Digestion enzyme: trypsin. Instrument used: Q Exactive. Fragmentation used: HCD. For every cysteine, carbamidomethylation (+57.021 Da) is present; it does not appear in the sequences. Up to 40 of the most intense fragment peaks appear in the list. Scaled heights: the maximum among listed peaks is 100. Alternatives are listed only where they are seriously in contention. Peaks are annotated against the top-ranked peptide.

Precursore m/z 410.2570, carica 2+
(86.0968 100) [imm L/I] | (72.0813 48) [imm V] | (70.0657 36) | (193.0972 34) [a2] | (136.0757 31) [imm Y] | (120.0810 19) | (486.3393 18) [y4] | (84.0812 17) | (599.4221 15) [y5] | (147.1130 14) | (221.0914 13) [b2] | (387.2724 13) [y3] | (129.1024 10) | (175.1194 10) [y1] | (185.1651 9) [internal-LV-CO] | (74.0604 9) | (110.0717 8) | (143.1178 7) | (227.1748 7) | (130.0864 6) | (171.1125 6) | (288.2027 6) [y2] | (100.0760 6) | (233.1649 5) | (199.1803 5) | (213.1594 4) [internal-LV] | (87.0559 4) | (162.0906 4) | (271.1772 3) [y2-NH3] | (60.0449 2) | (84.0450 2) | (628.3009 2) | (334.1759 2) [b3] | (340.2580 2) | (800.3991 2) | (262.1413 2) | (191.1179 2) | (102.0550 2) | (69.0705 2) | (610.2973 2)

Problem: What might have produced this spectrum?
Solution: GYLVVLR (confident, 98%)

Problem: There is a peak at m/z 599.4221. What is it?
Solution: The m/z 599.4221 peak is y5, meaning the last 5 residues (LVVLR), charge 1+.

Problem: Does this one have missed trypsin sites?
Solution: It has none.

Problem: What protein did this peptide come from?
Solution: Essential for reactive oxygen species protein (LOC100218816, H0ZBE6), residues 123 to 129.

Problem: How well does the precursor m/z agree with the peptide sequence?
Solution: Theory gives m/z 410.2580; the error is then -2.4 ppm.